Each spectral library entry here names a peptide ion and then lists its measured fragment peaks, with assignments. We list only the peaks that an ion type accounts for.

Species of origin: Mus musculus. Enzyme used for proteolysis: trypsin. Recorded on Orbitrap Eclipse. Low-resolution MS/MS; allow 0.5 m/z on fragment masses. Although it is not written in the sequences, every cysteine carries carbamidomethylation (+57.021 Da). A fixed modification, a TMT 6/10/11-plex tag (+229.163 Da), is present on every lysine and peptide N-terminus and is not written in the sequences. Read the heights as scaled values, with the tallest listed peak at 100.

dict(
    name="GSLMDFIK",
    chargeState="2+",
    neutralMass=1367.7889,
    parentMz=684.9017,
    mzs=np.array([1082.75, 995.61, 993.49, 965.52, 882.62, 880.45, 852.49, 752.29, 751.46, 734.28, 733.32, 676.01, 636.46, 618.38, 490.48, 489.39, 487.37, 459.32, 377.20, 376.28, 374.23, 359.26, 346.37, 287.20, 259.18]),
    intensities=np.array([8, 10, 34, 9, 25, 44, 5, 4, 21, 14, 100, 14, 63, 20, 3, 21, 24, 16, 6, 63, 22, 7, 8, 12, 5]),
    ann=["y(7)", "y(6)", "b(7)", "a(7)", "y(5)", "b(6)", "a(6)", "y(4) M+1", "y(4)", "b(5) M+1", "b(5)", "p-H2O(2+)", "y(3)", "b(4)", "y(2) M+1", "y(2)", "b(3)", "a(3)", "y(1) M+1", "y(1)", "b(2)", "y(1)-NH3", "a(2)", "b(1)", "a(1)"]
)
Match probability: 0.99

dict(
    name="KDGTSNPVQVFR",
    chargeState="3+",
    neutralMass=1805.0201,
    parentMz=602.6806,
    mzs=np.array([1219.66, 1104.63, 1062.57, 1061.54, 1047.64, 947.44, 946.46, 860.39, 746.47, 745.44, 693.62, 685.42, 629.74, 597.14, 580.33, 549.38, 531.63, 380.22, 351.86, 322.18, 305.22, 294.26]),
    intensities=np.array([5, 18, 4, 11, 5, 5, 4, 6, 12, 22, 29, 7, 33, 32, 10, 11, 100, 6, 48, 4, 9, 8]),
    ann=["y(11)", "y(10)", "b(6) M+1", "b(6)", "y(9)", "b(5)", "y(8)", "b(4)", "y(6) M+1", "y(6)", "b(9)(2+)", "b(2)-NH3", "b(8)(2+)", "p-H2O(3+)", "b(7)(2+)", "y(4)", "b(6)(2+)", "b(3)(2+)", "b(2)(2+)", "y(2)", "y(2)-NH3", "b(1)(2+)"]
)
Match probability: 0.99

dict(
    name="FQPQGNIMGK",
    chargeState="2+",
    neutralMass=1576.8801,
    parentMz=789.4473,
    mzs=np.array([1202.63, 1201.64, 1184.60, 1145.58, 1074.67, 1073.61, 1056.53, 1055.56, 1014.53, 986.52, 976.50, 959.55, 902.49, 901.47, 884.41, 873.50, 848.58, 774.45, 730.47, 702.55, 677.37, 574.38, 564.50, 506.22, 505.26, 477.32, 433.35, 378.22, 377.25, 376.27, 349.27]),
    intensities=np.array([5, 8, 15, 11, 10, 94, 7, 4, 12, 11, 12, 8, 5, 32, 5, 5, 36, 3, 13, 9, 14, 7, 52, 9, 97, 35, 44, 11, 100, 25, 42]),
    ann=["b(9)", "y(9)", "b(9)-H2O or y(9)-NH3", "b(8)", "y(8) M+1", "y(8)", "y(8)-NH3", "y(8)-H2O", "b(7)", "a(7)", "y(7)", "y(7)-NH3", "b(6) M+1", "b(6)", "b(6)-NH3", "a(6)", "y(6)", "y(5)-NH3", "b(4)", "a(4)", "y(4)", "a(3)", "y(3)", "b(2) M+1", "b(2)", "a(2)", "y(2)", "b(1) M+1", "b(1)", "y(1)", "a(1)"]
)
Match probability: 0.99

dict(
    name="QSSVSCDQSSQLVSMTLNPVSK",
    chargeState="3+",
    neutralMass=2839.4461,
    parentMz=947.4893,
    mzs=np.array([1296.54, 1295.59, 1277.56, 1209.54, 1208.51, 1206.70, 1205.68, 1122.47, 1121.48, 1093.53, 994.43, 993.41, 987.57, 886.55, 879.43, 878.40, 850.47, 774.52, 773.49, 769.31, 756.40, 719.60, 718.43, 659.38, 632.46, 631.37, 605.07, 603.41, 562.38, 533.35, 532.25, 497.38, 464.46, 463.33, 445.35, 376.29, 358.27, 330.25]),
    intensities=np.array([7, 10, 9, 8, 13, 9, 10, 16, 29, 6, 26, 41, 11, 11, 12, 24, 7, 16, 37, 21, 5, 18, 36, 100, 22, 82, 38, 12, 14, 8, 29, 9, 13, 59, 14, 28, 15, 12]),
    ann=["b(10) M+1", "b(10)", "b(10)-H2O", "b(9) M+1", "b(9)", "y(9) M+1", "y(9)", "b(8) M+1", "b(8)", "a(8)", "b(7) M+1", "b(7)", "y(7)", "y(6)", "b(6) M+1", "b(6)", "a(6)", "y(5) M+1", "y(5)", "b(12)(2+)", "y(5)-NH3", "b(5) M+1", "b(5)", "y(4)", "b(4) M+1", "b(4)", "b(9)(2+)", "a(4) or y(9)(2+)", "y(3)", "b(3) M+1", "b(3)", "b(7)(2+)", "y(2) M+1", "y(2)", "b(2) or y(2)-H2O", "y(1)", "b(1)", "a(1) or y(4)(2+)"]
)
Match probability: 0.99

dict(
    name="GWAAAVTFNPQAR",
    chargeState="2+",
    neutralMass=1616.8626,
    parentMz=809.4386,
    mzs=np.array([1147.59, 1145.69, 1074.45, 1015.71, 1003.69, 932.50, 886.60, 868.49, 833.34, 785.51, 686.41, 615.43, 568.26, 544.23, 516.30, 473.21, 471.20, 454.36, 445.32, 287.25, 259.19, 229.08]),
    intensities=np.array([46, 51, 49, 16, 32, 26, 61, 23, 36, 29, 96, 100, 29, 39, 30, 91, 25, 24, 51, 61, 30, 24]),
    ann=["b(9)", "y(11)", "y(10)", "b(8)-H2O", "y(9)", "y(8)", "b(7)", "b(7)-H2O", "y(7)", "b(6)", "b(5)", "b(4)", "y(5)-NH3", "b(3)", "a(3)", "b(2)", "y(4)", "y(4)-NH3", "a(2)", "b(1)", "a(1)", "y(2)-NH3"]
)
Match probability: 0.99